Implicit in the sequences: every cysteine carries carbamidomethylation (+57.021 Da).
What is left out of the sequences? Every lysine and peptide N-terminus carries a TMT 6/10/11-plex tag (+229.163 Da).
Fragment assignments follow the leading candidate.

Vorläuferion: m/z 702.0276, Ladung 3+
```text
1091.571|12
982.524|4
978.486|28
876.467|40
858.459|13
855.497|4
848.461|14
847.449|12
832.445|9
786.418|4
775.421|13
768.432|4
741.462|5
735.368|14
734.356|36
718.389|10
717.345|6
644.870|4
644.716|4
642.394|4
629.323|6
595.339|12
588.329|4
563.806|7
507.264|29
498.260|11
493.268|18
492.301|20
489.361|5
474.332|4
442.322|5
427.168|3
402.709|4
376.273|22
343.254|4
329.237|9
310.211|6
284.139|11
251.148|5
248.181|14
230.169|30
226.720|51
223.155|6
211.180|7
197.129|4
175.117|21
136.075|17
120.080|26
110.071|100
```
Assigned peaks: y1 +R = 175.117 | y5 = 734.356 | y6 +I = 847.449 | y7 +M = 978.486 | y8 +L = 1091.571 | b1 +V = 329.237 | b2 +Y = 492.301 | b4 +PE = 718.389 | b5 +G = 775.421 | b6 +T = 876.467 | b7 2+ +H = 507.264 | b8 2+ +L = 563.806 | b9 2+ +M = 629.323 | y5-NH3 = 717.345 | b6-H2O = 858.459 | b7-H2O 2+ = 498.260 | a6 = 848.461 | internal HL-CO = 223.155 | internal HL = 251.148 | internal PW = 284.139 | Imm-H = 110.071 | Imm-F = 120.080 | Imm-Y = 136.075 | cleaved tag = 230.169 | y5 isotope = 735.368
Call: VYPEGTHLMIPWFER, probability 90%
Elemental formula: C97[13C]4H147N22[15N]O24S | Monoisotopic mass: 2103.0815 Da | Mass error: -9.7 ppm | Matched intensity: 71% | Backbone bonds with an ion: 10 of 14 | Residues whose order the peaks leave open: P3-E4, P11-E14

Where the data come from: Organism of origin: Arabidopsis thaliana. The sample: material: whole seedlings. Proteins were proteolysed with trypsin. MS2 spectra: HCD, acquired on Q Exactive.